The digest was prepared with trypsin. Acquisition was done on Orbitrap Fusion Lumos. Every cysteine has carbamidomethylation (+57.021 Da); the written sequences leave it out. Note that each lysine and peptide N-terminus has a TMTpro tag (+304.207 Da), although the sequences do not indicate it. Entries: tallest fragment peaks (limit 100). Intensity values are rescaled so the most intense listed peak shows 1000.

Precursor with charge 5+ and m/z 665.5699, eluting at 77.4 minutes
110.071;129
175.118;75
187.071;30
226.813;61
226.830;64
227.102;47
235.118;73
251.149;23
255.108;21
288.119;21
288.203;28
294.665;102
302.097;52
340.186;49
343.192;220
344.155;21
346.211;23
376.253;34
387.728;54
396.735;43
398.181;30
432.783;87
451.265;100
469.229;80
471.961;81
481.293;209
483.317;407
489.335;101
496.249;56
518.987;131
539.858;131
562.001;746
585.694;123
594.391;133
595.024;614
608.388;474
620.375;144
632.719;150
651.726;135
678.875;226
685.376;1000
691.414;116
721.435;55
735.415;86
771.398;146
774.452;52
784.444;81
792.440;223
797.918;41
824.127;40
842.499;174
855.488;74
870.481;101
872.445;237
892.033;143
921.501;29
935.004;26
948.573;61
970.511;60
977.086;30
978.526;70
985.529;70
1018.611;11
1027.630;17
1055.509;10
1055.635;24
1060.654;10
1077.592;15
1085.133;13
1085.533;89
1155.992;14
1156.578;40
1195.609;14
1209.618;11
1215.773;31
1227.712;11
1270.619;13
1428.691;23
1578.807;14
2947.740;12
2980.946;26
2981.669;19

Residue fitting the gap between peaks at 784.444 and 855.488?
The observed gap, 71.044, agrees with the residue mass of alanine (A), 71.037.

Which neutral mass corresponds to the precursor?
Take the m/z, subtract 1.00728, multiply what remains by 5, and you get 3322.813 Da.

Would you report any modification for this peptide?
No modifications to list.

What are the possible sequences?
* LKDLHPELEVIGTNADDAVPHYLR - 99%

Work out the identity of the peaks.
110.071 is immonium H | 175.118 is y1+ | 187.071 is internal AD | 227.102 is internal PE | 235.118 is internal HP | 251.149 is internal LH | 288.203 is y2+ | 294.665 is y4++ | 302.097 is internal ADD | 340.186 is internal PEL | 343.192 is y5++ | 344.155 is internal GTNA | 398.181 is internal PHY | 451.265 is y3+ | 469.229 is internal PELE | 481.293 is b7+++ | 483.317 is b3++ | 518.987 is b8+++ | 539.858 is b4++ | 562.001 is b9+++ | 595.024 is b10+++ | 608.388 is b5++ | 632.719 is b11+++ | 651.726 is b12+++ | 685.376 is y5+ | 721.435 is b7++ | 784.444 is y6+ | 842.499 is b9++ | 855.488 is y7+ | 892.033 is b10++ | 948.573 is b11++ | 970.511 is y8+ | 977.086 is b12++ | 1018.611 is b13-H2O++ | 1085.533 is y9+ | 1156.578 is y10+ | 1215.773 is b5+ | 1270.619 is y11+ | 1428.691 is y13+
Likely co-fragmented peptide: ALMATEGVNIEFTDSGIKR/4 at m/z 665.87, with 489.335 is b2+ | 620.375 is b3+ | 691.414 is b4+ | 921.501 is b6+ | 978.526 is b7+ | 1077.592 is b8+